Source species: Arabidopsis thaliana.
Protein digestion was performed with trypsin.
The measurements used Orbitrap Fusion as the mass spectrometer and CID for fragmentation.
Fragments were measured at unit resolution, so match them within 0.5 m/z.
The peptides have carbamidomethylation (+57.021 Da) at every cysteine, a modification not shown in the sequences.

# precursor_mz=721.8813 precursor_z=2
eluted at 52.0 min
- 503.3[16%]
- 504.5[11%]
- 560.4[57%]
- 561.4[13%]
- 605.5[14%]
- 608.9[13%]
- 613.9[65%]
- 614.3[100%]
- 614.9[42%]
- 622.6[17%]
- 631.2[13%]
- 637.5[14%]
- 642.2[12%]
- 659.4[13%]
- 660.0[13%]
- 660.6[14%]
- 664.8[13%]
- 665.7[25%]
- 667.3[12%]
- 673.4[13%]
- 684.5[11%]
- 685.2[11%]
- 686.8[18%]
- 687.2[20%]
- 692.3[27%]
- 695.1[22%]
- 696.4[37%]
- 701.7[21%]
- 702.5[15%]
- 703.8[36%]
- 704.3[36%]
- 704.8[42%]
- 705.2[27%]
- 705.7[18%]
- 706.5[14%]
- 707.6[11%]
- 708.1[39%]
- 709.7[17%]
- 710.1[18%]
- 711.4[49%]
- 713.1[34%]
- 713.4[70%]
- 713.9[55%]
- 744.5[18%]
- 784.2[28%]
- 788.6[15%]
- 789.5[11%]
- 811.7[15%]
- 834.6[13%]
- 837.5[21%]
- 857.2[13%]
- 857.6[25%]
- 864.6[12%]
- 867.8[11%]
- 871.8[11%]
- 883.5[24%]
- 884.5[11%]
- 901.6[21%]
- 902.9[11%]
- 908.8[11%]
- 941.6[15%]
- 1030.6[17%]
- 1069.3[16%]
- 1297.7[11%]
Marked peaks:
y4+ 503.3
y5+ 560.4
y6+ 659.4
y7+ 788.6
y8+ 901.6
y9+ 1030.6
y11++ 614.3
b7+ 784.2
b8+ 883.5
prec-H2O++ 713.1
y5+ iso1 561.4
b8+ iso1 884.5
Leading candidate: DTPVELEVGQSLR (confident, 99%)
PTMs: none | Formula: C61H103N17O23 | Monoisotopic mass: 1441.7413 Da | Share of listed intensity explained: 24% | Bond coverage: 7 of 12 | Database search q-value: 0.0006 | Order not shown by the fragments: D1-T2, P3-V4, Q10-R13